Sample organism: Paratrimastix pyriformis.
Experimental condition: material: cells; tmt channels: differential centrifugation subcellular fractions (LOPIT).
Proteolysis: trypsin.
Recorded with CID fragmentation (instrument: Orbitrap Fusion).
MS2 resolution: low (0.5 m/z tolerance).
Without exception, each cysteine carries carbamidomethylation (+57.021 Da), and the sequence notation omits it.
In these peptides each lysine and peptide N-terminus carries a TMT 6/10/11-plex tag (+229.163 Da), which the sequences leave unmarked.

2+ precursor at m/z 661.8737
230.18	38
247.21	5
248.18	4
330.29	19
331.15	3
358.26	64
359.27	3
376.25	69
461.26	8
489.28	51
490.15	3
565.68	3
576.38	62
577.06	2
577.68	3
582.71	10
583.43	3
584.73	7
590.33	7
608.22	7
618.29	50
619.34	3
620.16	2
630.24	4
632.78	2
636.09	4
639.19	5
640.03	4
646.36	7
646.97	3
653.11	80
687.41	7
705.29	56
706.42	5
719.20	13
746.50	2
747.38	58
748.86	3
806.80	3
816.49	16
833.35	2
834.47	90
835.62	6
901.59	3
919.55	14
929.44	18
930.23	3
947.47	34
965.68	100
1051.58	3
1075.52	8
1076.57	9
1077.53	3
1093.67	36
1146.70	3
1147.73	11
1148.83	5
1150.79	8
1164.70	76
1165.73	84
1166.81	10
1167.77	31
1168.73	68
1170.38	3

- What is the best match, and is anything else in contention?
  QMEESIK (99%)

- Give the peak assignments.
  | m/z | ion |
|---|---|
| 330.29 | a1 |
| 358.26 | b1 |
| 376.25 | y1 |
| 461.26 | a2 |
| 489.28 | b2 or y2 |
| 576.38 | y3 |
| 590.33 | a3 |
| 618.29 | b3 |
| 619.34 | b3 M+1 |
| 653.11 | parent-H2O^2 |
| 687.41 | y4-H2O |
| 705.29 | y4 |
| 706.42 | y4 M+1 |
| 747.38 | b4 |
| 816.49 | y5-H2O |
| 834.47 | y5 |
| 835.62 | y5 M+1 |
| 919.55 | a6 |
| 929.44 | b6-H2O |
| 947.47 | b6 |
| 965.68 | y6 |

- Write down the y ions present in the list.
  y1, y3, y4, y5 and y6.

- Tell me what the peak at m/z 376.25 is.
  The peak at m/z 376.25 is y1: the last residue (K), charge 1+.

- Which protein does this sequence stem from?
  L-type lectin-like domain-containing protein (PAPYR_3401, A0ABQ8URN2), residues 459 to 465.